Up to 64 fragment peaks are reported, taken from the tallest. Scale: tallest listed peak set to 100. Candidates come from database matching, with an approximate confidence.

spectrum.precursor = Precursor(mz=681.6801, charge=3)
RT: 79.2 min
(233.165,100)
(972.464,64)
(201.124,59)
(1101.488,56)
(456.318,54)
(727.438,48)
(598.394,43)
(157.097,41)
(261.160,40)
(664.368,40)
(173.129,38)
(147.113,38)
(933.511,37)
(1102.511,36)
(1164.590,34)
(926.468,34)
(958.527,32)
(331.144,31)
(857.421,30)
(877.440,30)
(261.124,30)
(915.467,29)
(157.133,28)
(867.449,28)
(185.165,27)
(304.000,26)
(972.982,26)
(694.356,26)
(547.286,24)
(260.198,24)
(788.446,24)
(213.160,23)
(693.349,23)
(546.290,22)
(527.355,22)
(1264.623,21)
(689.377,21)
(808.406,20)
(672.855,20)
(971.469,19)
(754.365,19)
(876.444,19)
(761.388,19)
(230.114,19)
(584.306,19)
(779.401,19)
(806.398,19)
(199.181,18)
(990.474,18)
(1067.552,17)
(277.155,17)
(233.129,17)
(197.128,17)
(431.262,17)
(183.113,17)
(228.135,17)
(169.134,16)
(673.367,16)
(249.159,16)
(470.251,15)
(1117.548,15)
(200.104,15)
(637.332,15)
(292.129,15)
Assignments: 972.46 = y18++; 456.32 = y4; 727.44 = y7; 598.39 = y6; 157.10 = b2; 147.11 = y1; 926.47 = b9; 260.20 = y2; 527.36 = y5; 1264.62 = y11; 761.39 = b8-H2O; 779.40 = b8; 228.14 = b3; 1117.55 = y10
Best match: VGADLSHVFC[Carbamidomethyl]TQ[Deamidated]EAAPVIK (firm, 98%)
Mods: carbamidomethylation on C10 and deamidation on Q12
Elemental formula: C90H143N23O29S
Mass error: +2.1 ppm
Explained intensity: 26%
Residues whose order the peaks leave open: D4-V8, C10-Q12, P16-V17

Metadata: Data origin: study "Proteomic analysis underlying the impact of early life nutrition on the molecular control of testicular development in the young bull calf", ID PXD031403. Source species: Bos taurus. The protease here was trypsin. Which instrument and fragmentation? Q Exactive and HCD.